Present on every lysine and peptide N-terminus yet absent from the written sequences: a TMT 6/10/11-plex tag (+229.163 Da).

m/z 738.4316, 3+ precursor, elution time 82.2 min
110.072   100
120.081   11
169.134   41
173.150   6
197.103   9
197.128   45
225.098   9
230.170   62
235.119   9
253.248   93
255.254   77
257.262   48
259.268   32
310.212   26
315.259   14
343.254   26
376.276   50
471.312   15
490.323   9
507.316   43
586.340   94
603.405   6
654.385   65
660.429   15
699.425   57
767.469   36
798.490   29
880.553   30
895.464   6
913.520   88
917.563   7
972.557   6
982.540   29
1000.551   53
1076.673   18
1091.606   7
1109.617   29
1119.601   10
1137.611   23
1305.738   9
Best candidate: LQDLVDSHPVLLFMK
Assignment confidence: confident
PTMs: only the fixed ones; Calculated mass: 2212.2695 Da; Mass error: +1.5 ppm; Bond coverage: 13 of 14; Protein match: Monothiol glutaredoxin-S17 (KIW84_072936, A0A9D4VMA8); Location: 160-174; Organism: Pisum sativum
Annotated peaks: Imm-H (110.072); Imm-F (120.081); internal PV-CO (169.134); internal SH-CO (197.103); internal PV (197.128); internal SH (225.098); cleaved tag (230.170); internal HP (235.119); internal PVL (310.212); a1 (315.259); b1 (343.254); y1 (376.276); b2 (471.312); y2 (507.316); b3 (586.340); y3 (654.385); b4 (699.425); y4 (767.469); b5 (798.490); y5 (880.553); b6 (913.520); a7 (972.557); b7-H2O (982.540); b7 (1000.551); y7 (1076.673); a8 (1109.617); b8-H2O (1119.601); b8 (1137.611)

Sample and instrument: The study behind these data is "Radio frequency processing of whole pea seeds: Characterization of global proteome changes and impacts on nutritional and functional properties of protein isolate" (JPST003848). Biological source: Lathyrus oleraceus subsp. oleraceus. The sample: material: seed protein isolate. Proteolytic enzyme: trypsin. MS instrument: Q Exactive.